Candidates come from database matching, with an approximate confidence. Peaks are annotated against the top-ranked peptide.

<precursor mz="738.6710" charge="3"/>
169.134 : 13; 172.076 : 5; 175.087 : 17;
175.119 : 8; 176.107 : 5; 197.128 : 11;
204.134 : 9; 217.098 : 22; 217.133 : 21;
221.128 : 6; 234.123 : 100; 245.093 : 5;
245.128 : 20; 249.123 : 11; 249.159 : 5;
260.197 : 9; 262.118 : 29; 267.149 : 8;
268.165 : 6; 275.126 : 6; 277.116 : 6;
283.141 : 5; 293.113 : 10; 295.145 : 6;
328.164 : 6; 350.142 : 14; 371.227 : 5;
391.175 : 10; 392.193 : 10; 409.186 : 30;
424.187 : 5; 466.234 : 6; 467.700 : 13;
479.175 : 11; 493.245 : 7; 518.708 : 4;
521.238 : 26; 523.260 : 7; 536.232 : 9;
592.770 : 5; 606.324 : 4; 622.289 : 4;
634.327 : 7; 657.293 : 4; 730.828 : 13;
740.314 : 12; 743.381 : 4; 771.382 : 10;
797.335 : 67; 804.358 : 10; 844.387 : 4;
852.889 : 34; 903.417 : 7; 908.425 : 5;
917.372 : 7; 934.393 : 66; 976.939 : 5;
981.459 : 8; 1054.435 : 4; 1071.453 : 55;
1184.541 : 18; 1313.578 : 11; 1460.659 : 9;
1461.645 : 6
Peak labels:
ion	m/z
y1	175.12
y5	523.26
y7	740.31
y8	797.34
y9	934.39
y9²⁺	467.70
y10	1071.45
y10²⁺	536.23
y11	1184.54
y11²⁺	592.77
y12	1313.58
y12²⁺	657.29
y13	1460.66
y13²⁺	730.83
y14²⁺	804.36
y15²⁺	852.89
y16²⁺	903.42
b2	262.12
b3	409.19
b17²⁺	976.94
y3-NH3	392.19
y9-NH3	917.37
y10-NH3	1054.44
b2-NH3	245.09
b3-H2O	391.18
a2	234.12
internal-PF-CO	217.13
internal-FT-CO	221.13
internal-PF	245.13
internal-FT	249.12
internal-FF-CO	267.15
internal-HH	275.13
internal-FE	277.12
internal-FF	295.15
internal-FFE	424.19
internal-FFTP	493.25
internal-PFFE	521.24
internal-PFFEI	634.33
internal-PFFEIH	771.38
Putative peptide: NFFTPFFEIHHGGC[Carbamidomethyl]GGFSR (99%)
Molecular formula: C103H136N28O26S | Theoretical neutral mass: 2212.9901 Da | Precursor error: +0.5 ppm | Protein's organism: Dreissena polymorpha | Order not shown by the fragments: N1-F2, G13-C14, G15-F17

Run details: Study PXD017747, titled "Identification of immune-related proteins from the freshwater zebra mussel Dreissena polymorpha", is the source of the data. Organism of origin: Dreissena polymorpha. Digestion of the proteins employed trypsin. Measurements were performed with Q Exactive HF as the instrument.